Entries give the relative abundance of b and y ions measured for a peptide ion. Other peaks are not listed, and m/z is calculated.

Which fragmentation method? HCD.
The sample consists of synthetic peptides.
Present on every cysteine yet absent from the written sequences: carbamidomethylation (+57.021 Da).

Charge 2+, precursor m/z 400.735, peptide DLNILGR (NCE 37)
175.119 / 544 = y1; 229.118 / 321 = b2; 229.658 / 3 = y4++; 232.140 / 549 = y2; 343.161 / 136 = b3; 345.224 / 970 = y3; 456.245 / 6 = b4; 458.309 / 510 = y4;
572.352 / 999 = y5; 685.436 / 4 = y6

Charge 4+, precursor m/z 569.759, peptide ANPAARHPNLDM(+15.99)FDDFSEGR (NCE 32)
175.119 / 77 = y1; 186.087 / 222 = b2; 232.140 / 324 = y2; 240.130 / 19 = b7+++; 283.140 / 20 = b3; 298.145 / 27 = y5++; 361.183 / 317 = y3; 386.532 / 23 = b11+++;
425.214 / 24 = b5; 448.215 / 999 = y4; 465.239 / 22 = b9++; 521.781 / 70 = b10++; 579.294 / 467 = b11++; 581.315 / 57 = b6; 595.283 / 483 = y5; 652.812 / 494 = b12++;
682.299 / 31 = b18+++; 710.310 / 525 = y6; 718.374 / 169 = b7; 726.346 / 69 = b13++; 783.860 / 72 = b14++; 825.337 / 130 = y7; 841.373 / 251 = b15++; 1042.554 / 19 = b10

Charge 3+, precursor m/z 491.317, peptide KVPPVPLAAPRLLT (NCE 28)
120.066 / 69 = y1; 211.642 / 7 = b4++; 228.171 / 32 = b2; 233.150 / 6 = y2; 261.176 / 15 = b5++; 300.197 / 80 = y5++; 309.702 / 376 = b6++; 325.223 / 72 = b3;
335.716 / 20 = y6++; 366.244 / 99 = b7++; 401.763 / 84 = b8++; 422.276 / 136 = b4; 427.777 / 6 = y8++; 437.281 / 26 = b9++; 476.303 / 459 = y9++; 502.335 / 10 = y4;
521.345 / 999 = b5; 563.858 / 55 = b11++; 599.388 / 605 = y5; 618.397 / 13 = b6; 620.400 / 17 = b12++; 622.890 / 121 = y12++; 670.425 / 252 = y6; 672.424 / 5 = y13++;
676.942 / 33 = b13++; 731.481 / 95 = b7; 741.462 / 702 = y7; 802.519 / 75 = b8; 854.546 / 149 = y8; 873.556 / 13 = b9; 951.599 / 145 = y9; 1147.720 / 4 = y11

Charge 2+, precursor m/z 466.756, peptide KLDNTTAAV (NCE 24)
118.086 / 506 = y1; 189.123 / 407 = y2; 242.186 / 9 = b2; 260.160 / 31 = y3; 337.179 / 39 = b6++; 357.213 / 15 = b3; 361.208 / 10 = y4; 372.698 / 74 = b7++;
408.217 / 72 = b8++; 462.256 / 8 = y5; 471.256 / 10 = b4; 572.304 / 26 = b5; 673.352 / 130 = b6; 744.389 / 918 = b7; 815.426 / 999 = b8

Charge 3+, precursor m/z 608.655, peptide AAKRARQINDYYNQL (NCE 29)
132.102 / 138 = y1; 260.160 / 56 = y2; 374.203 / 16 = y3; 448.283 / 16 = b8++; 505.304 / 27 = b9++; 537.267 / 6 = y4; 562.818 / 668 = b10++; 644.349 / 999 = b11++;
725.881 / 739 = b12++; 782.903 / 793 = b13++; 846.932 / 318 = b14++

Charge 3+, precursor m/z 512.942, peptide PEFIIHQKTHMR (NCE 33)
175.119 / 322 = y1; 227.103 / 684 = b2; 272.637 / 23 = y4++; 306.159 / 102 = y2; 336.684 / 20 = y5++; 369.203 / 33 = b6++; 374.171 / 281 = b3; 400.713 / 53 = y6++;
433.232 / 46 = b7++; 443.218 / 190 = y3; 469.243 / 711 = y7++; 487.255 / 179 = b4; 497.279 / 22 = b8++; 525.785 / 467 = y8++; 544.266 / 443 = y4; 582.327 / 285 = y9++;
600.339 / 61 = b5; 616.333 / 16 = b10++; 655.861 / 999 = y10++; 672.361 / 491 = y5; 720.382 / 753 = y11++; 737.398 / 67 = b6; 800.420 / 539 = y6; 937.478 / 386 = y7;
1050.562 / 135 = y8; 1163.647 / 19 = y9

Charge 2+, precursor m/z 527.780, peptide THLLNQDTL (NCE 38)
132.102 / 250 = y1; 233.150 / 223 = y2; 239.114 / 876 = b2; 290.166 / 104 = b5++; 348.177 / 6 = y3; 352.198 / 999 = b3; 354.195 / 26 = b6++; 411.709 / 15 = b7++;
462.233 / 8 = b8++; 465.282 / 309 = b4; 579.325 / 229 = b5; 707.383 / 85 = b6; 822.410 / 113 = b7; 923.458 / 10 = b8

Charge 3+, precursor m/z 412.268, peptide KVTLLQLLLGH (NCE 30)
156.077 / 926 = y1; 213.098 / 999 = y2; 220.137 / 96 = y4++; 228.171 / 46 = b2; 276.679 / 35 = y5++; 278.197 / 57 = b5++; 326.182 / 874 = y3; 329.218 / 84 = b3;
340.708 / 11 = y6++; 342.226 / 70 = b6++; 439.266 / 797 = y4; 442.302 / 969 = b4; 552.350 / 624 = y5; 555.386 / 683 = b5; 680.409 / 57 = y6; 683.445 / 403 = b6;
796.529 / 158 = b7; 909.613 / 14 = b8